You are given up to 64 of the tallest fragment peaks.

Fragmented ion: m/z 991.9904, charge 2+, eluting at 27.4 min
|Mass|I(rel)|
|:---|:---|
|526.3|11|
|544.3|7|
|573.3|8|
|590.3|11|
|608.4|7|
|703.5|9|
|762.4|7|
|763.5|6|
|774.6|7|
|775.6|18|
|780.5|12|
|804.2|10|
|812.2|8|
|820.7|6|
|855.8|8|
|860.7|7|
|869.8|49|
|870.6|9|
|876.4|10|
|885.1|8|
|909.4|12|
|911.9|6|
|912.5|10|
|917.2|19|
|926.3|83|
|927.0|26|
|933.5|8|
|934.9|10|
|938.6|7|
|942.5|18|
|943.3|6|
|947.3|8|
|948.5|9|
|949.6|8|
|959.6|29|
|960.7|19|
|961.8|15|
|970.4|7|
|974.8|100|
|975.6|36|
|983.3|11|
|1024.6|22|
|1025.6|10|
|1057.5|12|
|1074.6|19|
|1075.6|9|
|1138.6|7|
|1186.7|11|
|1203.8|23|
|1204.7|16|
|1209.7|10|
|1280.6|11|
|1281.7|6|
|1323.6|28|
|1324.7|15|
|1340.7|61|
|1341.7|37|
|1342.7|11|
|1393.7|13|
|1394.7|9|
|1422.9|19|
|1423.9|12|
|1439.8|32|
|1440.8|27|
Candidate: TNQTVVHEDNAAIRGMIN
Match confidence: confident
Chemical formula: C81H135N27O29S
Cleavages seen: 14 of 17
Species: Bacillus subtilis
Precursor neutral mass: 1981.966 Da
Peptide ends: one end was not made by the enzyme
Residues the ladder does not order: T1-Q3, T4-V5
Fragment ions: b5-H2O 526.3 | b5 544.3 | y5-NH3 573.3 | y5 590.3 | y6 703.5 | b7-H2O 762.4 | y7 774.6 | b14++ 775.6 | b7 780.5 | b15++ 804.2 | y15++ 820.7 | b16++ 869.8 | b8 909.4 | b17++ 926.3 | y9 959.6 | y9 isotope 960.7 | p-H2O++ 983.3 | b9 1024.6 | b9 isotope 1025.6 | y10 1074.6 | y10 isotope 1075.6 | b10 1138.6 | y11-NH3 1186.7 | y11 1203.8 | y11 isotope 1204.7 | b11 1209.7 | b12 1280.6 | b12 isotope 1281.7 | y12-NH3 1323.6 | y12-NH3 isotope 1324.7 | y12 1340.7 | y12 isotope 1341.7 | b13 1393.7 | b13 isotope 1394.7 | y13 1439.8 | y13 isotope 1440.8

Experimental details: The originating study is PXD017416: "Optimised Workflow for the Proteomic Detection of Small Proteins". The analysed material came from Bacillus subtilis subsp. subtilis str. 168. Recorded for this sample: strain: 168 trp+; material: cells (intracellular proteins); extract: Lys-C digest; method: LTQ Orbitrap Elite, CID. Method used for fragmentation: CID. Fragment masses are of low resolution, good to about 0.5 m/z.